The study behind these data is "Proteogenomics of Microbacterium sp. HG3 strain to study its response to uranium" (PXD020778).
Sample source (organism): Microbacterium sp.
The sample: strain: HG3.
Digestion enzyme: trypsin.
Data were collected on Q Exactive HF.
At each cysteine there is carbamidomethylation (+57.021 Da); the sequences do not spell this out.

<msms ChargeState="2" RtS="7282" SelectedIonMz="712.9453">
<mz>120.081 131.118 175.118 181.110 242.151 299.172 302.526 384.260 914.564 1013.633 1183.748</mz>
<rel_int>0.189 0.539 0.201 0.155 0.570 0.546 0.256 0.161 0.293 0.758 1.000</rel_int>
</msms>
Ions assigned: 175.118 is y1, 914.564 is y8, 1013.633 is y9, 1183.748 is y11, 242.151 is b2, 299.172 is b3, 384.260 is y7-H2O 2+
Match: LQGIVESLLLLAR (very likely, 90%)
Modifications: none | Chemical formula: C65H117N17O18 | Calculated monoisotopic mass: 1423.8762 Da | Explained intensity: 76% | Cleavages seen: 5 of 12 | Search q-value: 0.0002